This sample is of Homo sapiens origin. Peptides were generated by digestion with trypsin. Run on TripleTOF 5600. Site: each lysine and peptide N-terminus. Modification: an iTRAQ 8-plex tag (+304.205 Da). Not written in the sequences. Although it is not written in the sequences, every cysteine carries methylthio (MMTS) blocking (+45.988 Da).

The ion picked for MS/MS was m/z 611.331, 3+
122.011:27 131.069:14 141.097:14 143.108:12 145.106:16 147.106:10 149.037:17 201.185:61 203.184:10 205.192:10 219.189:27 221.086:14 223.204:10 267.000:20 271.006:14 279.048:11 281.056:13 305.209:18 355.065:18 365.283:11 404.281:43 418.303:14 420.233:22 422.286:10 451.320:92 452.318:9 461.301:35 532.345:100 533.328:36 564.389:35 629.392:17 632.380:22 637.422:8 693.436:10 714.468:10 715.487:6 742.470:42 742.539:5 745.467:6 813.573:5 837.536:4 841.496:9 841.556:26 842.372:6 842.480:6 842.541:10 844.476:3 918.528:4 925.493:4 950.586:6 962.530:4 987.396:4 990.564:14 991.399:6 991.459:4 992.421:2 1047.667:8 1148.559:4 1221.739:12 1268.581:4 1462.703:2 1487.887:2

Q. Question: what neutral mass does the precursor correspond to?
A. The value is 1830.971 Da, the product of (m/z − 1.00728) and 3.

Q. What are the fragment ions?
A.
451.320,y1 +K
693.436,y3 +EI
404.281,b1 +V
461.301,b2 +G
532.345,b3 +A
629.392,b4 +P
742.470,b5 +L
841.556,b6 +V
1268.581,b9 +CCE

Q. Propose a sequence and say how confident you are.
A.
* VGAPLVCCEIK (99%)

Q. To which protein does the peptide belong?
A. Fatty acid CoA ligase Acsl3 (ACSL3, O95573), residues 497 to 507.

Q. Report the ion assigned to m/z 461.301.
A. The m/z 461.301 peak is b2, meaning the first 2 residues (VG), charge 1+.

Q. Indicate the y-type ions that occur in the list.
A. y1 and y3.

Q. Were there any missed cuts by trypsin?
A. No.